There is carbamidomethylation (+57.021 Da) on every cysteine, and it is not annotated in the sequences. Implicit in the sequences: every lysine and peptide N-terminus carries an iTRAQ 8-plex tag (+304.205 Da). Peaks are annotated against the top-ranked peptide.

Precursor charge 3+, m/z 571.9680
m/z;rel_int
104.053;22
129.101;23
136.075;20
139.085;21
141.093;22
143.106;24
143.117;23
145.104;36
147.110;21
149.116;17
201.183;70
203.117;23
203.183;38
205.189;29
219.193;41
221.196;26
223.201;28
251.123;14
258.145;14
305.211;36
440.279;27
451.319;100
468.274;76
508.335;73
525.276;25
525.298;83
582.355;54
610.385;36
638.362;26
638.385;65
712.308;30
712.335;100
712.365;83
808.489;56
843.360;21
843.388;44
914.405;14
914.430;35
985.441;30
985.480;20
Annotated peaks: y1 (451.319) | y2 (582.355) | b1 (468.274) | b3 (712.335) | b4 (843.388) | b5 (914.430) | b6 (985.441) | a1 (440.279) | immonium M (104.053) | immonium Y (136.075) | cleaved tag (305.211)
Likeliest peptide: YEDMAAFMK (prob. 0.90)
PTMs: only the fixed ones | Elemental formula: C63[13C]14H120N16[15N]2O21S2 | Monoisotopic mass: 1712.8727 Da | Precursor mass error: +5.5 ppm | Cleavages seen: 7 of 8 | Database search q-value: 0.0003 | Taxon: Felis catus | Order not shown by the fragments: E2-D3

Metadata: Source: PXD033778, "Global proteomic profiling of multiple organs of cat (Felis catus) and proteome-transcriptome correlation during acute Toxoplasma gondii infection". Sampled organism(s): Felis catus. The sample: time: 7 days post-infection. The protease here was trypsin. Data were collected on TripleTOF 5600.